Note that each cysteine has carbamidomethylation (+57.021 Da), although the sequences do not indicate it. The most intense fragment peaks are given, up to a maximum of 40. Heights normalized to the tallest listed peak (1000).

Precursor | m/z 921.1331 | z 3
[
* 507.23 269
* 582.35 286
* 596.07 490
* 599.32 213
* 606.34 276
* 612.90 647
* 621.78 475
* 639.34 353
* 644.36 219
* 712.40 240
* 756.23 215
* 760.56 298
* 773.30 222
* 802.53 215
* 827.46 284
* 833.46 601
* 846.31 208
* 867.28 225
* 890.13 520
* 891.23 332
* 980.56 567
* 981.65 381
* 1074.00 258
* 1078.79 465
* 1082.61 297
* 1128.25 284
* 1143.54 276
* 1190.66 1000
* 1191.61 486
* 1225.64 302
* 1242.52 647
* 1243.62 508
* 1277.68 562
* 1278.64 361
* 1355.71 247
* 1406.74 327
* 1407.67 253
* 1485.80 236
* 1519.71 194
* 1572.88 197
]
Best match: QAATNIIDSDNVIESPIFNIVNMDK
How sure: near certain, 98%
Other possibilities: none found
Calculated mass: 2760.3640 Da
Mass error: +4.9 ppm
Bond coverage: 13 of 24
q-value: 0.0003
Observed mass: 2760.377 Da
Annotation: 507.23 y4; 582.35 b6-NH3; 596.07 y10^2+; 599.32 b6; 606.34 y5; 612.90 b12-H2O^2+; 621.78 b12^2+; 639.34 y11^2+; 712.40 b7; 760.56 y13^2+; 827.46 b8; 833.46 y7; 867.28 y15^2+; 980.56 y8; 981.65 y8 iso1; 1078.79 b20^2+; 1128.25 b21^2+; 1143.54 b11; 1190.66 y10; 1191.61 y10 iso1; 1242.52 b12; 1243.62 b12 iso1; 1277.68 y11; 1278.64 y11 iso1; 1355.71 b13; 1406.74 y12; 1407.67 y12 iso1; 1519.71 y13

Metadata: Species in the dataset: Mesomycoplasma hyopneumoniae 232 and Mycoplasma feriruminatoris. Recorded for this sample: strain: 232; material: cells; medium: Hayflick medium without glucose with 0.5% sodium pyruvate; time: 48 h growth. Enzyme used for proteolysis: trypsin. The instrument was LTQ Orbitrap Velos, and the fragmentation method was CID. Low-resolution MS/MS; allow 0.5 m/z on fragment masses.